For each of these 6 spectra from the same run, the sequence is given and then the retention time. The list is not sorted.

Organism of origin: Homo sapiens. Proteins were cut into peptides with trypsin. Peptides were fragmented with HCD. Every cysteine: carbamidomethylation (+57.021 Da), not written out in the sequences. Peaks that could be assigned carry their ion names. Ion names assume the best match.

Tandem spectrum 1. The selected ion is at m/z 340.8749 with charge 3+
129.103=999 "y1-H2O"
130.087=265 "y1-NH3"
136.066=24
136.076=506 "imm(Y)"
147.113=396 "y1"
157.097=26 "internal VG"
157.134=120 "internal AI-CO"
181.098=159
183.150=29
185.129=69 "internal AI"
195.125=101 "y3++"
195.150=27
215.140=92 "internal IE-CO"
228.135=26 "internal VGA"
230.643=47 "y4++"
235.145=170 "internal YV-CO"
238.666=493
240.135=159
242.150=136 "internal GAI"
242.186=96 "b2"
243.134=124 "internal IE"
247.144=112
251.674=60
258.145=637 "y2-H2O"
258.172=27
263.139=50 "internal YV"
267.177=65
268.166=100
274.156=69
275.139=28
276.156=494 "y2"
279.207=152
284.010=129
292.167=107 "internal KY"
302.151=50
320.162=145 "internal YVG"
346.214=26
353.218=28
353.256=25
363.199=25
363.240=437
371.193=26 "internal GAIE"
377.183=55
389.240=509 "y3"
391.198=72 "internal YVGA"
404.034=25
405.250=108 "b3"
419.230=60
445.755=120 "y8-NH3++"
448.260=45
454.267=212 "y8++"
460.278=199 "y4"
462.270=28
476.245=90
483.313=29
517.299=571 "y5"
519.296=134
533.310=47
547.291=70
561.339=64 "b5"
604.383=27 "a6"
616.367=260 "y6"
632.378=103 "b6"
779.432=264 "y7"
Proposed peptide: IKYVGAIEK
Confidence in the match: 99%
Alternative assignments: none
tR = 31.9 min

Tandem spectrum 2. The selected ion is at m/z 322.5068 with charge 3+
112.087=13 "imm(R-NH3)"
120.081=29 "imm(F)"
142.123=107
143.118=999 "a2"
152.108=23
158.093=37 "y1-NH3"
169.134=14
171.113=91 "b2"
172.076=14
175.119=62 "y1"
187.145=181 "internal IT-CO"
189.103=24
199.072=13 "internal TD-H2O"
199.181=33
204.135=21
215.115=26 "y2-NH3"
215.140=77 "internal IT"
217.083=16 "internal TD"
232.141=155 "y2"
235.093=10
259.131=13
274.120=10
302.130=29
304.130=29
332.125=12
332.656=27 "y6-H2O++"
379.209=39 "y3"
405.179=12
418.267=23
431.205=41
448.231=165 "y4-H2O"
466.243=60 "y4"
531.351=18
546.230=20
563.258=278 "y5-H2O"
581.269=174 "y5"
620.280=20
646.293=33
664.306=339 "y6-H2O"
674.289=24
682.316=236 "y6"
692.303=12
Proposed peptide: GIITDSFGR
Confidence in the match: 98%
Alternative assignments: none
tR = 34.9 min

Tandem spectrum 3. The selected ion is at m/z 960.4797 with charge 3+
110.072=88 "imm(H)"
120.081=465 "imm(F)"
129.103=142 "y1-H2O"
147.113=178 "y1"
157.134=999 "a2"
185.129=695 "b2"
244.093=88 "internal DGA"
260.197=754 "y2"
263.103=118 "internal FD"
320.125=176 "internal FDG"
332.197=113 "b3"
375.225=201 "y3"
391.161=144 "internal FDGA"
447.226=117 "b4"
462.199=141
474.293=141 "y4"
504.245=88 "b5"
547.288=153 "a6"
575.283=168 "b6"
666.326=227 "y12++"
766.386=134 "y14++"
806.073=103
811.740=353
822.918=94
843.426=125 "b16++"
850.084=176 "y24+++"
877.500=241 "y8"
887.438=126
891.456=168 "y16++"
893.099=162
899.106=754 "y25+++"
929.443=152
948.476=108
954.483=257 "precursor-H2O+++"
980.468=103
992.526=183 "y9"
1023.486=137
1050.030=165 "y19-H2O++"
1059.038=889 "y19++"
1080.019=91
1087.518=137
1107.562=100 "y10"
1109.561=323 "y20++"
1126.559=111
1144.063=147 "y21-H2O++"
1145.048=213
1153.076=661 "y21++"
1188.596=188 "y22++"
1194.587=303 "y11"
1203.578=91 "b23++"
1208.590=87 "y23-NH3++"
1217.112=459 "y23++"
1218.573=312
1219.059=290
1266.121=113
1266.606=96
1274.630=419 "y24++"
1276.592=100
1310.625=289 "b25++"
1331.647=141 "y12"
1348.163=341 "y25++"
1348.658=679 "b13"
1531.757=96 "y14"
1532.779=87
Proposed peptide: AIFDGASTPTHHLSLHSDDSSTKVDIK
Confidence in the match: 99%
Alternative assignments: none
tR = 38.7 min

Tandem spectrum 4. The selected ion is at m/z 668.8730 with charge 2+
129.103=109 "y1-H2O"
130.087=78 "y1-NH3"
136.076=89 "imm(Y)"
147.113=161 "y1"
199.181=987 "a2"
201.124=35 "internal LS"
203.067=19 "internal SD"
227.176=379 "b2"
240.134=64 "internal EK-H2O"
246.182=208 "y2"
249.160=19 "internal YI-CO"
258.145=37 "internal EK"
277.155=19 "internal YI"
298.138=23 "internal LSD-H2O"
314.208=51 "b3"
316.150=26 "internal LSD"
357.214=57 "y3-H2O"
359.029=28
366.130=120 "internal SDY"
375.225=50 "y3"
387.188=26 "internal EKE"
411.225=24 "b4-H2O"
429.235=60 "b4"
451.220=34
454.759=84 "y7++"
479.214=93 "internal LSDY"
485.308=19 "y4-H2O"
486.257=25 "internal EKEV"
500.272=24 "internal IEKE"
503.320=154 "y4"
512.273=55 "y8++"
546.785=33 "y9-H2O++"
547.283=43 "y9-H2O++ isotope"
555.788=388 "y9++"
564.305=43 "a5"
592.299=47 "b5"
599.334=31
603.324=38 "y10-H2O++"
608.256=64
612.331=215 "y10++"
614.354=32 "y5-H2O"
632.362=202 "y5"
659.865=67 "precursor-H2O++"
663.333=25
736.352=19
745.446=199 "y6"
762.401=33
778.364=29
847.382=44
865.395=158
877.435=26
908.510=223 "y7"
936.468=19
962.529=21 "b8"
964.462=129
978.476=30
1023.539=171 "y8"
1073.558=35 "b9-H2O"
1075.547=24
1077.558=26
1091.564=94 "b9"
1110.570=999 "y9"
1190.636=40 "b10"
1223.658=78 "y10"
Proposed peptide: LLSDYIEKEVK
Confidence in the match: 99%
Alternative assignments: none
tR = 44.2 min

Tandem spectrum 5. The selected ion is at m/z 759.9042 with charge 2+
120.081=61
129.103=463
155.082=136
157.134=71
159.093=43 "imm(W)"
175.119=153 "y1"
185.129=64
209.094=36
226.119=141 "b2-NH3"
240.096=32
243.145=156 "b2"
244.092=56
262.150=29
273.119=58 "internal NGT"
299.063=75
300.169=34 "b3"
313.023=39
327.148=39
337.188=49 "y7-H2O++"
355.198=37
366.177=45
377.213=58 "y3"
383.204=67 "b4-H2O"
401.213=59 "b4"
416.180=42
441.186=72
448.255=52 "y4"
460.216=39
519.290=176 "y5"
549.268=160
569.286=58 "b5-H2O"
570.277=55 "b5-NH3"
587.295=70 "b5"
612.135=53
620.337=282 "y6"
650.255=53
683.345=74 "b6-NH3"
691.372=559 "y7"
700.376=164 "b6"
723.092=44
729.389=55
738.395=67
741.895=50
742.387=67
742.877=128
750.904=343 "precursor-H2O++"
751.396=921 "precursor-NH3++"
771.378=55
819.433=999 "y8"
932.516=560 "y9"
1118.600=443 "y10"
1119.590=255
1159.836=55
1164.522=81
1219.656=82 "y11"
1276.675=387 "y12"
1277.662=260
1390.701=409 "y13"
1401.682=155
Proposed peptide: KNGTWLQATAATTR
Confidence in the match: 99%
Alternative assignments: none
tR = 36.5 min

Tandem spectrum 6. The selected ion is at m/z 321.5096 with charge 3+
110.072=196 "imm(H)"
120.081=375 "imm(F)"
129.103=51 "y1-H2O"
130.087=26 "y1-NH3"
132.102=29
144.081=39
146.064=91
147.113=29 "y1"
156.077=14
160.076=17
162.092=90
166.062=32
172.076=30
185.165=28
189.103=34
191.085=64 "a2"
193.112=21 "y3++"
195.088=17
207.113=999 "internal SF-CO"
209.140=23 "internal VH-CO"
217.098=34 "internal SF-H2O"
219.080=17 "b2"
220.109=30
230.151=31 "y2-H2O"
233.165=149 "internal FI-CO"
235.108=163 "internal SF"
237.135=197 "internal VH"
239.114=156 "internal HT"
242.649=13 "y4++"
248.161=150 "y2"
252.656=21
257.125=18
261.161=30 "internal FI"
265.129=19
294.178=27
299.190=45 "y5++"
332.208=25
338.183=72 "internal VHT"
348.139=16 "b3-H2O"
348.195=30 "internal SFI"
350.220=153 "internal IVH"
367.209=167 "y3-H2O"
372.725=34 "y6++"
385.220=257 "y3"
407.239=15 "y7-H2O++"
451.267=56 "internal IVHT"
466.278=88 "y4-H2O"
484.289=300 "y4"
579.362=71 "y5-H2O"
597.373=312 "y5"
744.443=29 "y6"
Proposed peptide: MSFIVHTK
Confidence in the match: 99%
Alternative assignments: none
tR = 36.0 min